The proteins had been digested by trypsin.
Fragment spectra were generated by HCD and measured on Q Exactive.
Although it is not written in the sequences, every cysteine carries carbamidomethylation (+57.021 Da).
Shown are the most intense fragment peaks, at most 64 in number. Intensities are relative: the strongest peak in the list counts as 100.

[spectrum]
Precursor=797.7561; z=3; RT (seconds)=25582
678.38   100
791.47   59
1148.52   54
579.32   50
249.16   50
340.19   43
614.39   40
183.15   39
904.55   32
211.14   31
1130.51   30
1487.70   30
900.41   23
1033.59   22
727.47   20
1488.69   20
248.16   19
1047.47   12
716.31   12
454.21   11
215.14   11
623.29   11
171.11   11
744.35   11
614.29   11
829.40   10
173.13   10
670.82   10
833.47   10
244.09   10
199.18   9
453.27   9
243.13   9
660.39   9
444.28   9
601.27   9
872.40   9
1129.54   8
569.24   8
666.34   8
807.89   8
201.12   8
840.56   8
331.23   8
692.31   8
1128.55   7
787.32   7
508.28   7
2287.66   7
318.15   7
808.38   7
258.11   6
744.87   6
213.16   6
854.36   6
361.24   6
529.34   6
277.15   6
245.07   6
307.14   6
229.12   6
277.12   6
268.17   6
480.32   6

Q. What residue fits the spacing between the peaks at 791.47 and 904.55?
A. The match is leucine or isoleucine (L/I): gap 113.08, residue mass 113.08.

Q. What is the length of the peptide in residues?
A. The peptide has 20 residues.

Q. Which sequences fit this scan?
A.
  YLDEEHIFTPLELIVAM[Oxidation]LTK [99%]

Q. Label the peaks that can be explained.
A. 171.11 = int VA, 183.15 = int PL-CO, 201.12 = int LD-CO, 211.14 = int PL, 213.16 = int IV, 215.14 = int LT, 229.12 = int LD, 243.13 = int LE, 245.07 = int DE, 248.16 = y2+, 249.16 = a2+, 277.15 = b2+, 318.15 = int VAM[Oxidation], 340.19 = int PLE, 361.24 = y3+, 444.28 = y4-CH4SO+, 453.27 = int PLEL, 508.28 = y4+, 579.32 = y5+, 614.29 = b10-H2O++, 614.39 = y6-CH4SO+, 623.29 = b10++, 670.82 = b11-H2O++, 678.38 = y6+, 727.47 = y7-CH4SO+, 744.35 = b12++, 787.32 = b6+, 791.47 = y7+, 900.41 = b7+, 904.55 = y8+, 1033.59 = y9+, 1047.47 = b8+, 1130.51 = b9-H2O+, 1148.52 = b9+, 1487.70 = b12+

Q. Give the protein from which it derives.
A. Uncharacterized protein (TRIADDRAFT_25019, B3RXU7, Trichoplax adhaerens), residues 105 to 124.